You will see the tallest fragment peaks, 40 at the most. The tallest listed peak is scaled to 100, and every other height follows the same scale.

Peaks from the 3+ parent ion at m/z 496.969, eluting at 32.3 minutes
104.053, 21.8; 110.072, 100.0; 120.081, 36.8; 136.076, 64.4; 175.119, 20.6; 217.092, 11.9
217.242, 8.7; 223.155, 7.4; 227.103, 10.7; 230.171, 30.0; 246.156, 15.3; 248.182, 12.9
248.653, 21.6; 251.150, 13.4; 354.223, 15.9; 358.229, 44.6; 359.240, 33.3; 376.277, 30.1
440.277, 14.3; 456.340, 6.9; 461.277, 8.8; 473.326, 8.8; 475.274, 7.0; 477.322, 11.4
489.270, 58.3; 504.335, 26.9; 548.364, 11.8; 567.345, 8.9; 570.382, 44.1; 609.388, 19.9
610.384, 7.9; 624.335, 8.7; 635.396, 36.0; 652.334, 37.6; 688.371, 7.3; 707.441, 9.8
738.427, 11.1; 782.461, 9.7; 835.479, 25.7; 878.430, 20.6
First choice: (+229.16)-ILNHFSATK(+229.16) (99%)
Molecular formula: C63[13C]8H115N15[15N]2O17 | Monoisotopic mass: 1487.8866 Da | Cleavages seen: 7 of 8 | Order not fixed by the main ion series: I1-L2
Fragment matches: 110.072 H immonium | 120.081 F immonium | 230.171 whole tag | 354.223 b4(2+) | 376.277 y1 | 456.340 b2 | 477.322 y2 | 548.364 y3 | 570.382 b3 | 635.396 y4 | 707.441 b4 | 782.461 y5

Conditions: The biological material was derived from Rattus norvegicus. Conditions of this sample: material: adenohypophysis; multiplexed conditions: negative control and GnRH (gonadorelin) treated. Peptides were produced with trypsin as the protease. How were the spectra acquired? On Q Exactive HF, using HCD.